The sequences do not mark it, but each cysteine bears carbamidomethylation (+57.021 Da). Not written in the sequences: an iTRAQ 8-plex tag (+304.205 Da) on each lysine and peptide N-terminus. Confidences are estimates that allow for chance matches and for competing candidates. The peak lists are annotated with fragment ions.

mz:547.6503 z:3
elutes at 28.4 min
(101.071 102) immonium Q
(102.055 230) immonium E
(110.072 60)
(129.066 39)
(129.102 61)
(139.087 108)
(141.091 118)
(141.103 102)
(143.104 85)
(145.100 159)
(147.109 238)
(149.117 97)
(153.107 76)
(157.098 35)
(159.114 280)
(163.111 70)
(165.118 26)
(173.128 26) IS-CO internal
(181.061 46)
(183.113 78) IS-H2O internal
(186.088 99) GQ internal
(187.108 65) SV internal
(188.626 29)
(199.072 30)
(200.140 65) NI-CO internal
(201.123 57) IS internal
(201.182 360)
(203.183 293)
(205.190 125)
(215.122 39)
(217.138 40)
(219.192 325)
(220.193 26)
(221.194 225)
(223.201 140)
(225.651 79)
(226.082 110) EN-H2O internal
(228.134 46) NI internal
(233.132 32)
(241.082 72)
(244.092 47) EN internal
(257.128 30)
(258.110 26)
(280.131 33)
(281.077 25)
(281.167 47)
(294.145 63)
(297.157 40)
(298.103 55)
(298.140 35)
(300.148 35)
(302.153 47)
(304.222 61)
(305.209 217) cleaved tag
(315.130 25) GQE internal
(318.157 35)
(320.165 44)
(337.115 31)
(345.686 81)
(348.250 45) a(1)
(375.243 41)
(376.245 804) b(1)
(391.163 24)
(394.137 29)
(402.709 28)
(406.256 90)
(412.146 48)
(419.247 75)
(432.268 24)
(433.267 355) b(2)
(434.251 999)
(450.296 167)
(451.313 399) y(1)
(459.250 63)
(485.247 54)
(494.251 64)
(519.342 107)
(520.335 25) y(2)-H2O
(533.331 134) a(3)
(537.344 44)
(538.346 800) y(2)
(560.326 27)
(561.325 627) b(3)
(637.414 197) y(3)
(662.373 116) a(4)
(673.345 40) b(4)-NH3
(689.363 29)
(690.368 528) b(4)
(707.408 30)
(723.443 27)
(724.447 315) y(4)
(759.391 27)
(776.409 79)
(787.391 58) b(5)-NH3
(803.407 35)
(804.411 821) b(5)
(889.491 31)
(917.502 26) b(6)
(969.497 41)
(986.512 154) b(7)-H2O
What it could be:
1) AGQENISVSK: 0.99
Mods: only the fixed ones
Elemental formula: C56[13C]14H121N19[15N]2O23
Monoisotopic mass: 1639.9355 Da
Error: -3.9 ppm
Cleavages seen: 9 of 9
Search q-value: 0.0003

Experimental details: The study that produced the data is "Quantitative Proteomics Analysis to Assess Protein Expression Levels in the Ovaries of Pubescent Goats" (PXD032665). Taxon: Capra hircus. Recorded for this sample: strain: Anhui white goat; material: ovary; itraq mix: prepubertal and pubertal ovaries. Protease: trypsin. Analysis was carried out on Q Exactive HF.